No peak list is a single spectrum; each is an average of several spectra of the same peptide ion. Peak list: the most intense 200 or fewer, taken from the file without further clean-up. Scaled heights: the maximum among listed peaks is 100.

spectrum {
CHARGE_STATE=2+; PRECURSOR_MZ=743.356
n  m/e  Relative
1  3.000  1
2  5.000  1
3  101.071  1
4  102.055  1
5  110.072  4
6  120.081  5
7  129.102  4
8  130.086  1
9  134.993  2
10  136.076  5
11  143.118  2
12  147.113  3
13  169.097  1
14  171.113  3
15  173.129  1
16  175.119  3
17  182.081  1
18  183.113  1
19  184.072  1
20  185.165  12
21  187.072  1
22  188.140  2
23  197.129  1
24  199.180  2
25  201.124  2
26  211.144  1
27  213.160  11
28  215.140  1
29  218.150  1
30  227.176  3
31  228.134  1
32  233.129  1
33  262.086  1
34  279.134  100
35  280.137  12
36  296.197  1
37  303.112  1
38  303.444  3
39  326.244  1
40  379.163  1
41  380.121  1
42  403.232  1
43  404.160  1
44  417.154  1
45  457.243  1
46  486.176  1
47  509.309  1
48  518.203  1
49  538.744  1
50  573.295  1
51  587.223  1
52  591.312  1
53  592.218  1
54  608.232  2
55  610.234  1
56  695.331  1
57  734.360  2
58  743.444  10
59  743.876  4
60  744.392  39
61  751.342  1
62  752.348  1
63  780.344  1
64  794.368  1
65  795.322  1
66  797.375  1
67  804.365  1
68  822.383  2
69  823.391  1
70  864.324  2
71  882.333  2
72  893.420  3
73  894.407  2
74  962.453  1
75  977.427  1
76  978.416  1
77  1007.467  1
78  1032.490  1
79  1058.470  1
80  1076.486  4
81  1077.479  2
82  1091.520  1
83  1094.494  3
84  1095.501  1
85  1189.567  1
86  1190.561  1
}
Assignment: IVGGYTC[Carbamidomethyl]AANSIPY
Estimated confidence: 99%
Bonds covered: 9 of 13
Stretches of unproven order: I1-V2, G3-T6
Fragment annotation: 136.076 = immonium Y, 173.129 = SI-CO internal, 182.081 = y1, 183.113 = SI-H2O internal, 185.165 = a2, 201.124 = SI internal, 211.144 = IP internal, 213.160 = b2, 262.086 = TC[Carbamidomethyl] internal, 279.134 = y2, 280.137 = y2 iso1, 303.112 = C[Carbamidomethyl]AA internal, 379.163 = GGYT internal, 404.160 = TC[Carbamidomethyl]AA internal, 417.154 = C[Carbamidomethyl]AAN internal, 591.312 = b6, 751.342 = b7, 752.348 = b7 iso1, 804.365 = b8-H2O, 822.383 = b8, 823.391 = b8 iso1, 893.420 = b9, 1007.467 = b10, 1076.486 = b11-H2O, 1077.479 = b11-H2O iso1, 1094.494 = b11, 1095.501 = b11 iso1, 1189.567 = b12-H2O, 1190.561 = b12-NH3

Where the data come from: Sample: Escherichia coli. Precursors were fragmented using HCD.